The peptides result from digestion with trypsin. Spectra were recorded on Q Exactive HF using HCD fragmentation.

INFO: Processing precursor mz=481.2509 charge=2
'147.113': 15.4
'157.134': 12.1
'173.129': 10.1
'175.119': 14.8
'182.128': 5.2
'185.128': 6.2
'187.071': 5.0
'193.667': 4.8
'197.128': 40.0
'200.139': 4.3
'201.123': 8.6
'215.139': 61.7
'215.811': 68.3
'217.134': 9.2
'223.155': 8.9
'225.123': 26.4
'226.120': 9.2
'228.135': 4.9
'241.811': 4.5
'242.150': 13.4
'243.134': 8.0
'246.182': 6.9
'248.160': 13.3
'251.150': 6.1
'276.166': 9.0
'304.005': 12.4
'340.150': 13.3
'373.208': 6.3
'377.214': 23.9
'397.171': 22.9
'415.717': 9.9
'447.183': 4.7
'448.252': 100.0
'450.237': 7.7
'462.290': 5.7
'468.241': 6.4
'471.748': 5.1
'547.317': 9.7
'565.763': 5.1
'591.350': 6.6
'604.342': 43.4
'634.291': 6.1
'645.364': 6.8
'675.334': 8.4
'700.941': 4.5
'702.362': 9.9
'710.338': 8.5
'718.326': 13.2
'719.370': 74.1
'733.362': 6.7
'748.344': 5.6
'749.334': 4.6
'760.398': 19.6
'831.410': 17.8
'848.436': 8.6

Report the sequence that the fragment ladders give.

The precursor's neutral mass is 960.487 Da, given m/z 481.2509 and charge 2+.

Start at 19.018 (water plus a proton) and follow the y series from the C-terminus:
y1 175.119: +156.101 = R
y2 276.166: +101.047 = T
y3 377.214: +101.048 = T
y4 448.252: +71.038 = A
y5 547.317: +99.065 = V
y6 604.342: +57.025 = G
y7 719.370: +115.028 = D
Delta mass, final y ion to intact peptide (MH+): 242.12 = perhaps E + L/I, or K + N (order unknown)

These steps get as far as <242.12>DGVATTR, leaving the gaps open.

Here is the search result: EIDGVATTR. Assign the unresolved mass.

EI weighs 242.127, for the gap of 242.12.
Total: 960.488 Da calculated, 960.487 Da from the precursor.

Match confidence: 99%
Matched peaks:
m/z 175.119: y1 +R
m/z 276.166: y2 +T
m/z 377.214: y3 +T
m/z 448.252: y4 +A
m/z 547.317: y5 +V
m/z 604.342: y6 +G
m/z 719.370: y7 +D
m/z 243.134: b2 +EI
m/z 225.123: b2-H2O
m/z 340.150: b3-H2O
m/z 397.171: b4-H2O
m/z 215.139: a2
m/z 228.135: int GVA
m/z 373.208: int VATT